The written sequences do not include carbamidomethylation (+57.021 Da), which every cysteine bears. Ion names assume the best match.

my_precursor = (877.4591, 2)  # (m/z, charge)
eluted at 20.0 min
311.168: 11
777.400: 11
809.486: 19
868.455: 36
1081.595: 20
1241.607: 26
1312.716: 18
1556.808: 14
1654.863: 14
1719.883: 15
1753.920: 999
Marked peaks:
311.168: b3-H2O
777.400: y14 2+
809.486: y7
868.455: parent-H2O 2+
1081.595: y10
1241.607: y11
1654.863: y15
1753.920: parent
Best candidate: VTQLACGTNHVVVLDK - highly likely, 90%
Modified residues: only the fixed ones; Molecular formula: C75H128N22O24S; Monoisotopic mass: 1752.9193 Da; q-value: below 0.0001; Protein match: RCC1-like domain-containing protein (PDIGIT_LOCUS13527, A0A9W4UQA8); Location: 357-372

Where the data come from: The origin of the sample is Periconia digitata. The sample: strain: Y3 (CNCM I-4278); material: mycelium. The peptides result from digestion with trypsin. The spectra were recorded on timsTOF Pro.